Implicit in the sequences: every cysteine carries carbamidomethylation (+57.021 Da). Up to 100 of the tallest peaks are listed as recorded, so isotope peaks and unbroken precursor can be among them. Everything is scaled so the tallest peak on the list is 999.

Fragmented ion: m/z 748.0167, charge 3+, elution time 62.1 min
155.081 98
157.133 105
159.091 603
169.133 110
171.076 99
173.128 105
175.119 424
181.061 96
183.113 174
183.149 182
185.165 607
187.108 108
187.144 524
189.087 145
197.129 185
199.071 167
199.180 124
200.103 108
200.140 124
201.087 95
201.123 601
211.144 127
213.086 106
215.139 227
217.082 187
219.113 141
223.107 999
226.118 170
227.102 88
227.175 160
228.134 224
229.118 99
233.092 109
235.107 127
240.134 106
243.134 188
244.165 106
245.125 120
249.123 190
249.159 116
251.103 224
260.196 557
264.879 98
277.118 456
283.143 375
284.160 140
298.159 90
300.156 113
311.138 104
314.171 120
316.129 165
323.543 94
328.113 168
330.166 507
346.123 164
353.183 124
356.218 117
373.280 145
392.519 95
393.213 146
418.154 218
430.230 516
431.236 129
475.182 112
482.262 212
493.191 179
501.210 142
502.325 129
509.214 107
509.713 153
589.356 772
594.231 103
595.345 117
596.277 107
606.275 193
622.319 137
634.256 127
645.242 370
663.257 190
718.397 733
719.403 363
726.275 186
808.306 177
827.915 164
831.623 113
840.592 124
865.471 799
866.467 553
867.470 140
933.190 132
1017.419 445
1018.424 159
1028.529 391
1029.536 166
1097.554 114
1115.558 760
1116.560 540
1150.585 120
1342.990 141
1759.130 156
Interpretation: SGTCWAYSTLSYFESEILK, 0.98
Elemental formula: C102H148N22O33S | Theoretical neutral mass: 2241.0300 Da | Matched intensity: 41% | Bonds covered: 9 of 18 | Order taken from the database: S1-A6, Y7-L10, L18-K19
Peak assignments:
159.091: immonium W
187.144: y3 2+
260.196: y2
328.113: internal ESE-H2O
330.166: internal SEI
346.123: internal ESE
356.218: internal EIL
373.280: y3
418.154: internal CWA
493.191: internal FESE
502.325: y4
589.356: y5
645.242: b6-H2O
663.257: b6
718.397: y6
719.403: y6 M+1
808.306: b7-H2O
865.471: y7
866.467: y7 M+1
867.470: y7 M+2
1028.529: y8
1029.536: y8 M+1
1097.554: y9-H2O
1115.558: y9
1116.560: y9 M+1

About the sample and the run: Digest: trypsin. Spectra from Q Exactive, fragmentation method HCD.